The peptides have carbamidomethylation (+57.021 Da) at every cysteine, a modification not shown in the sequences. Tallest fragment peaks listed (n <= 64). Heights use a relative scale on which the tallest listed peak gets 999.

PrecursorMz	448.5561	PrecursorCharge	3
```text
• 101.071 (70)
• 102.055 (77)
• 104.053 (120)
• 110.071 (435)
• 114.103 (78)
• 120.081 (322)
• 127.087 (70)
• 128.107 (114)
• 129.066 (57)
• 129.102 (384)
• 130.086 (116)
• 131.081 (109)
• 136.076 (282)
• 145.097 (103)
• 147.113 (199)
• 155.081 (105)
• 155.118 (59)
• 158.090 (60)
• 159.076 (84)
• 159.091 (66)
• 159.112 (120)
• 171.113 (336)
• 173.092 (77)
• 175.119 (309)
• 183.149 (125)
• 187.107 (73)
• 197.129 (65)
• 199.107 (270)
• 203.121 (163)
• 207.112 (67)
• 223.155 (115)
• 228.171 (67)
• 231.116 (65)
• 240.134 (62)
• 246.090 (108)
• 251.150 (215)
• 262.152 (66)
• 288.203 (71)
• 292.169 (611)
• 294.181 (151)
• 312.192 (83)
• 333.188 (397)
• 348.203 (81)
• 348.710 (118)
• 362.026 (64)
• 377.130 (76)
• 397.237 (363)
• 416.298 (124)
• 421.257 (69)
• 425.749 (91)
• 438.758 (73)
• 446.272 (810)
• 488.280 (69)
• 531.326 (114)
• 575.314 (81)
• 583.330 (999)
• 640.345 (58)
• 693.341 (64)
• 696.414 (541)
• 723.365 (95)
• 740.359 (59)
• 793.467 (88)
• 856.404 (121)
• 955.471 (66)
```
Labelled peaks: 104.053: immonium M, 129.102: y1-H2O, 130.086: y1-NH3, 131.081: a2, 136.076: immonium Y, 147.113: y1, 159.076: b2, 240.134: b3-H2O, 693.341: y6, 856.404: y7, 955.471: y8
Interpretation: ASVMVYDDTSKK 0.90
PTMs: none
Chemical formula: C57H94N14O21S
Calculated monoisotopic mass: 1342.6439 Da
Mass error: +1.9 ppm
Protein: Ena/VASP-like protein (Evl, P70429)
Position in protein: 11-22
Species: Mus musculus
Measured neutral mass: 1342.646 Da

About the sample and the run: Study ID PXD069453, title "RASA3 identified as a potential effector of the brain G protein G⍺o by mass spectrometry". The sample was obtained from Mus musculus. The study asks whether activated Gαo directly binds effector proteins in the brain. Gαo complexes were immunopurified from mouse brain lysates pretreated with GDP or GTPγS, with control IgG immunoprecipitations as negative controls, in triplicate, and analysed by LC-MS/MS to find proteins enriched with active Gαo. Experimental condition: material: whole brain lysate immunoprecipitate; treatment: control IgG IP; extract: gel plug in-gel tryptic digest. The enzyme used for digestion was trypsin. Data acquired on Q Exactive Plus.